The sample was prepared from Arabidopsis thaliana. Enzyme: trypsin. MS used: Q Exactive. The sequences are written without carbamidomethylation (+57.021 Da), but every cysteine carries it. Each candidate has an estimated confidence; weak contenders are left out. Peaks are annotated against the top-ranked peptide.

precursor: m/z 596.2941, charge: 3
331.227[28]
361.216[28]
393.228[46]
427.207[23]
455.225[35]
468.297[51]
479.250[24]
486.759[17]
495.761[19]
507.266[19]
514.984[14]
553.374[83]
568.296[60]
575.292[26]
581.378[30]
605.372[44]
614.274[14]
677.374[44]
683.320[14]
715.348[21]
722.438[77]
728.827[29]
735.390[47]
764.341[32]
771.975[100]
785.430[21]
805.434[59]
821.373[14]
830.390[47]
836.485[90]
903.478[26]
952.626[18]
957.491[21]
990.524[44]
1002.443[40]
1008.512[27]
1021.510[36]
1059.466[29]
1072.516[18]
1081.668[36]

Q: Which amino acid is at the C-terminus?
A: Lysine, symbol K.

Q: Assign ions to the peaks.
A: {"468.297": "y4", "581.378": "y5", "785.430": "y7", "393.228": "y7++", "957.491": "y9", "479.250": "y9++", "1072.516": "y10", "568.296": "b5", "830.390": "b7", "1002.443": "b9", "1059.466": "b10", "728.827": "b13++", "764.341": "b14++"}

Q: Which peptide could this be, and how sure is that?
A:
1. GPYHLFDGDGM(+15.99)LHAIK (prob. 0.99)

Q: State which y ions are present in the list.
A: y4, y5, y7, y9 and y10.

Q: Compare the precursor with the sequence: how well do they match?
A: We calculate m/z 596.2909, so the error is +5.4 ppm.